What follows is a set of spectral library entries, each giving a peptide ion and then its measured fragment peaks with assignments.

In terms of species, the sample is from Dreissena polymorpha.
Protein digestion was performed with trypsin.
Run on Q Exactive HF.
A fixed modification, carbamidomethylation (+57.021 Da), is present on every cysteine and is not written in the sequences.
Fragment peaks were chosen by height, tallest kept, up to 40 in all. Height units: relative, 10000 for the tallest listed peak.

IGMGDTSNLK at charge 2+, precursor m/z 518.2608
- {74.0607, 117} [imm T]
- {84.0811, 105} [imm K-NH3]
- {86.0969, 10000} [imm L/I]
- {87.0557, 120} [imm N]
- {104.0531, 4055} [imm M]
- {110.0716, 336}
- {113.0712, 546}
- {120.0813, 137}
- {129.1024, 440} [y1-H2O]
- {130.0865, 118} [y1-NH3]
- {143.1174, 842} [a2]
- {147.1129, 507} [y1]
- {161.0743, 374} [int GM-CO]
- {171.1124, 1527} [b2]
- {189.0687, 422} [int GM]
- {202.0823, 124} [int SN]
- {246.0911, 116} [int GMG]
- {257.1299, 188}
- {260.1973, 388} [y2]
- {299.0621, 531}
- {303.1279, 133} [int TSN]
- {344.9764, 117}
- {357.2112, 118} [y3-NH3]
- {374.2387, 468} [y3]
- {409.2063, 104}
- {461.2719, 583} [y4]
- {562.3182, 1349} [y5]
- {588.2601, 126}
- {677.3446, 552} [y6]
- {734.3669, 2734} [y7]
- {776.3201, 154} [b8]
- {865.4092, 664} [y8]
- {904.4208, 149} [y9-H2O]
- {922.4268, 2734} [y9]
- {923.4438, 645}
Match probability: 0.99

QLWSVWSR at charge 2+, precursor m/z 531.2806
- {83.0612, 565}
- {84.0449, 683} [imm Q-NH3]
- {86.0970, 1313} [imm L/I]
- {101.0713, 635} [a1]
- {129.0658, 656}
- {130.0652, 1854}
- {141.0656, 715}
- {158.0916, 282} [y1-NH3]
- {159.0916, 9517} [imm W]
- {169.1333, 623}
- {170.0600, 251}
- {175.1190, 2219} [y1]
- {187.0869, 1536}
- {196.1446, 6831}
- {197.1284, 3594}
- {214.1550, 4993} [a2]
- {224.1394, 3770} [b2-H2O]
- {225.1226, 597} [b2-NH3]
- {242.1496, 981} [b2]
- {245.1241, 505} [y2-NH3]
- {246.1238, 475} [int WS-CO]
- {256.1075, 479} [int WS-H2O]
- {262.1512, 1602} [y2]
- {274.1183, 731} [int WS]
- {355.1761, 712} [int WSV-H2O]
- {363.1651, 734}
- {373.1882, 261} [int WSV]
- {411.2066, 1010} [b3-NH3]
- {414.1782, 289}
- {431.2025, 1208} [y3-NH3]
- {448.2294, 3965} [y3]
- {480.2210, 667}
- {522.2745, 1350} [parent-H2O(2+)]
- {547.2982, 2485} [y4]
- {616.3226, 303} [y5-H2O]
- {634.3313, 7041} [y5]
- {802.4011, 591} [y6-H2O]
- {803.3915, 230}
- {820.4103, 10000} [y6]
- {933.4913, 492} [y7]
Match probability: 0.99

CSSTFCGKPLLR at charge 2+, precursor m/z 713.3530
- {110.0717, 7783}
- {120.0809, 4297} [imm F]
- {129.1023, 7637}
- {133.0431, 3604} [a1]
- {136.0759, 1688}
- {138.0552, 757}
- {147.1129, 1487}
- {157.0611, 2351}
- {175.1190, 5049} [y1]
- {183.1494, 668}
- {187.1442, 1550}
- {220.0739, 3491} [a2]
- {226.1185, 2360}
- {230.0602, 695} [b2-H2O]
- {248.0703, 4321} [b2]
- {267.1157, 2104}
- {275.2079, 692}
- {288.2026, 680} [y2]
- {317.0885, 2510} [b3-H2O]
- {335.1001, 1467} [b3]
- {400.1272, 1375}
- {418.1393, 1989} [b4-H2O]
- {422.2447, 684} [y7(2+)]
- {481.3148, 778} [y4-NH3]
- {498.3406, 10000} [y4]
- {546.3046, 617} [y9(2+)]
- {589.8190, 1464} [y10(2+)]
- {633.3452, 627} [y11(2+)]
- {683.4563, 6562} [y6]
- {690.3315, 1458}
- {704.8442, 1478} [parent-NH3(2+)]
- {826.4712, 687}
- {843.4874, 9995} [y7]
- {939.4174, 5034}
- {990.5565, 5728} [y8]
- {1038.4861, 1315}
- {1046.5210, 782}
- {1091.6002, 3264} [y9]
- {1152.5314, 2067}
- {1178.6329, 4016} [y10]
Match probability: 0.99

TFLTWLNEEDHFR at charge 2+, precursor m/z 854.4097
- {120.0810, 1696} [imm F]
- {129.1024, 1917}
- {130.0862, 632}
- {136.0760, 1289}
- {147.1131, 693}
- {159.0918, 2003} [imm W]
- {166.0609, 783}
- {175.1188, 1168} [y1]
- {212.1182, 689}
- {215.1391, 1554} [int LT]
- {221.1285, 10000} [a2]
- {240.1337, 631}
- {249.1234, 8955} [b2]
- {257.1395, 950} [int HF-CO]
- {258.1443, 1092}
- {260.1389, 836} [int TW-CO]
- {268.1075, 1394}
- {276.1547, 632}
- {285.1344, 4089} [int HF]
- {288.1344, 1294} [int TW]
- {322.1872, 964} [y2]
- {344.1975, 801} [b3-H2O]
- {362.2076, 1931} [b3]
- {383.2068, 697}
- {432.2008, 728}
- {445.2440, 1375} [b4-H2O]
- {459.2462, 5894} [y3]
- {463.2548, 1157} [b4]
- {574.2712, 1310} [y4]
- {614.7733, 670} [y9-NH3(2+)]
- {631.3230, 1158} [b5-H2O]
- {703.3137, 1581} [y5]
- {832.3561, 1638} [y6]
- {929.3776, 1351} [y7-NH3]
- {946.4006, 6904} [y7]
- {1059.4852, 7422} [y8]
- {1245.5637, 5771} [y9]
- {1329.5911, 692} [y10-NH3]
- {1346.6123, 4973} [y10]
- {1459.7023, 1682} [y11]
Match probability: 0.99